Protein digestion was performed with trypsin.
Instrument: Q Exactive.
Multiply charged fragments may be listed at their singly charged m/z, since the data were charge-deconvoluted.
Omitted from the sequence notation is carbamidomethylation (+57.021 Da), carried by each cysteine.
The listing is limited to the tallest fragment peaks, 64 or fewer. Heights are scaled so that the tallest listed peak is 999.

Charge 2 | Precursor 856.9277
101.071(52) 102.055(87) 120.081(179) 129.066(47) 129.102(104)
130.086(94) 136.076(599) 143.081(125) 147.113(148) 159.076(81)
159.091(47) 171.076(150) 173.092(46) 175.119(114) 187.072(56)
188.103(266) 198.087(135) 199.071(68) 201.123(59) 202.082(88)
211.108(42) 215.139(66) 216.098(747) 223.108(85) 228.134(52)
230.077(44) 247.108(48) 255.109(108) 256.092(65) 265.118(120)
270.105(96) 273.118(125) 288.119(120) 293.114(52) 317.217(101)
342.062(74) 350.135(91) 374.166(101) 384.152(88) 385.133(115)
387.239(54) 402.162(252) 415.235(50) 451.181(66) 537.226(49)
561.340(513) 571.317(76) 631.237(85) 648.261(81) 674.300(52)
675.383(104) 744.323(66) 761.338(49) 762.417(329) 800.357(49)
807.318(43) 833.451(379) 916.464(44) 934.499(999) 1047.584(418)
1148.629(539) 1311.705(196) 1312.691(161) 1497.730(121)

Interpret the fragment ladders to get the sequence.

The precursor m/z of 856.9277 at charge 2+ translates to a neutral mass of 1711.841 Da.

We read the y series from the C-terminus, starting from water plus a proton (19.018):
y1 147.113: +128.095 = K
y3 317.217: +170.104 = a gap that could be A + V, or G + L/I
y5 561.340: +244.123 = a gap that could be F + P, or L/I + M
y6 675.383: +114.043 = N
y7 762.417: +87.034 = S
y8 833.451: +71.034 = A
y9 934.499: +101.048 = T
y10 1047.584: +113.085 = L/I
y11 1148.629: +101.045 = T
y12 1311.705: +163.076 = Y
MH+ exceeds the last y ion by 401.14, corresponding to an unresolved gap

b ladder from the N-terminus, baseline proton = 1.007:
b2 216.098: +215.091 = a gap that could be N + T, or Q + S
b3 273.118: +57.020 = G
b4 402.162: +129.044 = E

Partial sequence: <gap 215.091>GEYTLTASN<gap 244.123><gap 170.104>K. Mass does not tell L from I, so L stands for either.

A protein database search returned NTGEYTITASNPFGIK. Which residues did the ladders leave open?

Gap 215.091 -> NT (215.091)
Gap 244.123 -> PF (244.121)
Gap 170.104 -> GI (170.106)
The peptide's calculated mass is 1711.842 Da.

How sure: secure, 99%
Explained peaks:
E immonium: 102.055
F immonium: 120.081
y1-18: 129.102
y1-17: 130.086
Y immonium: 136.076
y1: 147.113
int. TG: 159.076
int. TA: 173.092
int. GE: 187.072
a2: 188.103
b2-18: 198.087
b2-17: 199.071
int. SN: 202.082
int. TI: 215.139
b2: 216.098
int. YT-18: 247.108
b3-18: 255.109
b3-17: 256.092
int. YT: 265.118
b3: 273.118
int. TGE: 288.119
int. EY: 293.114
y3: 317.217
int. GEY: 350.135
a4: 374.166
b4-18: 384.152
b4-17: 385.133
b4: 402.162
int. PFGI: 415.235
int. TGEY: 451.181
y5: 561.340
b6-18: 648.261
y6: 675.383
y7: 762.417
y8: 833.451
y9: 934.499
y10: 1047.584
y11: 1148.629
y12: 1311.705